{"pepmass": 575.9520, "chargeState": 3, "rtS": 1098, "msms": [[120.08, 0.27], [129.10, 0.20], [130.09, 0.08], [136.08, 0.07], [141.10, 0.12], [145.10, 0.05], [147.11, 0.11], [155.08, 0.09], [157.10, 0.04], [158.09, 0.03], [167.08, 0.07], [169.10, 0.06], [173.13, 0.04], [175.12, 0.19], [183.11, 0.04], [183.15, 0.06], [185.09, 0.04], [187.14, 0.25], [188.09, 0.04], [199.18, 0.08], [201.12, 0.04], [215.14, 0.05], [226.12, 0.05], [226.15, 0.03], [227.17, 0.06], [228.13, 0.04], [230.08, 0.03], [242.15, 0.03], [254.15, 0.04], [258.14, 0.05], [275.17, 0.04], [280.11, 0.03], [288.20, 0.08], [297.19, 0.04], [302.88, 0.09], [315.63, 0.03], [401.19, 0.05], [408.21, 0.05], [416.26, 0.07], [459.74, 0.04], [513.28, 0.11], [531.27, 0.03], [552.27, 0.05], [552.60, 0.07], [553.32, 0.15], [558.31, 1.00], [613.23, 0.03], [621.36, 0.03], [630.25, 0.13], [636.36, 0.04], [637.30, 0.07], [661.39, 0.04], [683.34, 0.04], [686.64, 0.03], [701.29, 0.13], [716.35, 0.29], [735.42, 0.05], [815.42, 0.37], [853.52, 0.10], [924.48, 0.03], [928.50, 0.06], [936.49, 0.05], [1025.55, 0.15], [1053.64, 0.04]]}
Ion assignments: 175.12 y1; 288.20 y2; 416.26 y3; 553.32 y4; 716.35 y5; 815.42 y6; 408.21 y6++; 928.50 y7; 1025.55 y8; 513.28 y8++; 552.27 y14+++; 169.10 b2; 226.12 b3; 701.29 b7; 158.09 y1-NH3; 141.10 a2; 254.15 internal PGV; 401.19 internal PGVM[Oxidation]; 630.25 internal PGVM[Oxidation]DN; 552.60 y14+++ isotope
Putative peptide: APGVM[Oxidation]DNPLVM[Dioxidation]HQLR (prob. 80%); else AP[Oxidation]GVMDNPLVM[Dioxidation]HQLR (prob. 10%)
Same sequence; the site is what is uncertain.
Protein's organism: Mus musculus | Measured neutral mass: 1724.834 Da

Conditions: Species sampled: Mus musculus. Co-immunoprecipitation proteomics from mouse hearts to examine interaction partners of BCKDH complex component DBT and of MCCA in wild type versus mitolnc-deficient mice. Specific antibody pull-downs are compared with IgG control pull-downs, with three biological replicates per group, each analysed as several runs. Proteins were proteolysed with trypsin. Instrument: Q Exactive, HCD.